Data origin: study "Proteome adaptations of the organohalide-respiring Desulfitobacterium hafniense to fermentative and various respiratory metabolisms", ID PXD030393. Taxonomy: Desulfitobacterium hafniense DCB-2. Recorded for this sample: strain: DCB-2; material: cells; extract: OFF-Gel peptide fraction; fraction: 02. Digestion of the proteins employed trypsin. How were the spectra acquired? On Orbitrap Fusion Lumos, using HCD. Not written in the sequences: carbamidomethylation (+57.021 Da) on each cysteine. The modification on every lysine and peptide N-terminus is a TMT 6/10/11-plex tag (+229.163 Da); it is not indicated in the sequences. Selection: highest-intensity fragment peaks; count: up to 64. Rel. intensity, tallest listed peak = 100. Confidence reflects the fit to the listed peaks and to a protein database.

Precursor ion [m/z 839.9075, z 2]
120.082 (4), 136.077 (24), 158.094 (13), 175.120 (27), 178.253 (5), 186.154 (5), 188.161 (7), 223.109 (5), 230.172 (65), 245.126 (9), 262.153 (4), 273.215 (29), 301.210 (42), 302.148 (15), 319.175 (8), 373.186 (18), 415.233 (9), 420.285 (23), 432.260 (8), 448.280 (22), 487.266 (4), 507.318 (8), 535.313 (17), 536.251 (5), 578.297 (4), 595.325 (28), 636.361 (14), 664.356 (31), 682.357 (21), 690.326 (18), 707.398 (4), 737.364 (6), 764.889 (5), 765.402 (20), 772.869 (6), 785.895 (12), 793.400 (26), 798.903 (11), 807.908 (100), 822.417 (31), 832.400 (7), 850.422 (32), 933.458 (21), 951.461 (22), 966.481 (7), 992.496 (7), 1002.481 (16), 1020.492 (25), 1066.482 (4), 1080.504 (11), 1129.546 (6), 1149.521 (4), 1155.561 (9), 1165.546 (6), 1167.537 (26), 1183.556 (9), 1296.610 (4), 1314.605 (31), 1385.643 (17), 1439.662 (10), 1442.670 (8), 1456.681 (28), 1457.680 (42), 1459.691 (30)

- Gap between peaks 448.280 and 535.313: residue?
  Observed 87.033, residue mass 87.032, matched to serine (S).

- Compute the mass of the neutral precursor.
  1677.800 Da; that is (m/z − 1.00728) times 2.

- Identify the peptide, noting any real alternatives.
  AFSEEGM[+15.9949]SYLGSR
Match confidence: very strong

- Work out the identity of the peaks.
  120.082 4 immonium F
136.077 24 immonium Y
158.094 13 y1-17
175.120 27 y1
178.253 5 ?
186.154 5 ?
188.161 7 ?
223.109 5 ?
230.172 65 whole tag
245.126 9 y2-17
262.153 4 y2
273.215 29 a1
301.210 42 b1
302.148 15 y3-17
319.175 8 y3
373.186 18 ?
415.233 9 y4-17
420.285 23 a2
432.260 8 y4
448.280 22 b2
487.266 4 ?
507.318 8 a3
535.313 17 b3
536.251 5 ?
578.297 4 y5-17
595.325 28 y5
636.361 14 a4
664.356 31 b4
682.357 21 y6
690.326 18 ?
707.398 4 ?
737.364 6 ?
764.889 5 ?
765.402 20 a5
772.869 6 ?
785.895 12 ?
793.400 26 b5
798.903 11 ?
807.908 100 prec-64(2+)
822.417 31 y8-64
832.400 7 ?
850.422 32 b6
933.458 21 b7-64
951.461 22 y9-64
966.481 7 ?
992.496 7 ?
1002.481 16 ?
1020.492 25 b8-64
1066.482 4 b8-18
1080.504 11 y10-64
1129.546 6 ?
1149.521 4 ?
1155.561 9 ?
1165.546 6 ?
1167.537 26 y11-64
1183.556 9 b9-64
1296.610 4 ?
1314.605 31 y12-64
1385.643 17 ?
1439.662 10 ?
1442.670 8 ?
1456.681 28 ?
1457.680 42 ?
1459.691 30 ?

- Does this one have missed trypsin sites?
  None present.

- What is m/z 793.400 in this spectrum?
  For m/z 793.400, the assignment is b5: the first 5 residues (AFSEE), charge 1+.

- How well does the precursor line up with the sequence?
  Compared with the calculated m/z (839.9008), the error amounts to +7.9 ppm.

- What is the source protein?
  Glycoside hydrolase family 18 (Dhaf_4489, B8FWJ2), residues 299 to 311.